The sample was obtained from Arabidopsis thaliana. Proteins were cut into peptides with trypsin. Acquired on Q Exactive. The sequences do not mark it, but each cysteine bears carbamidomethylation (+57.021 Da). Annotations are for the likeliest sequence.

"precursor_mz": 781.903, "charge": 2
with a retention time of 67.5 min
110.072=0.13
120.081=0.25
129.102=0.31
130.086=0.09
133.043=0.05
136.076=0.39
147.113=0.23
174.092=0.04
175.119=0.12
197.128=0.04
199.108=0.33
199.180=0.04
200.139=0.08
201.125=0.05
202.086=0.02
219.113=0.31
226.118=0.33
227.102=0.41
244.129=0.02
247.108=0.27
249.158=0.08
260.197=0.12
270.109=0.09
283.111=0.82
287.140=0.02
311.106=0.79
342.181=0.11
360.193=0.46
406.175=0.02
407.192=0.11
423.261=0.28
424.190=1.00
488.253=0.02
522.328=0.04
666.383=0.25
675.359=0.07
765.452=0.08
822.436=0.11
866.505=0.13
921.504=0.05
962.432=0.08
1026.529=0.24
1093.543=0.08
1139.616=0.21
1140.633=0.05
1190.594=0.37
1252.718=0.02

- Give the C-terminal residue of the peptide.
  Lysine, i.e. K.

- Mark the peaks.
  147.11 y_1 +K, 260.20 y_2 +I, 423.26 y_3 +Y, 522.33 y_4 +V, 666.38 y_6 +GS, 765.45 y_7 +V, 866.51 y_8 +T, 1026.53 y_9 +C, 1139.62 y_10 +L, 311.11 b_2 +M(+15.99)Y, 424.19 b_3 +L, 129.10 y_1-H2O, 130.09 y_1-NH3, 247.11 b_2-CH4SO, 360.19 b_3-CH4SO, 406.18 b_3-H2O, 283.11 a_2, 201.13 int TV, 226.12 int VGS-H2O, 244.13 int VGS, 407.19 int GSVY, 488.25 int LLCT, 133.04 Imm-C(cam), 136.08 Imm-Y

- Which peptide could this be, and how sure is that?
  M(+15.99)YLLCTVGSVYIK (prob. 99%)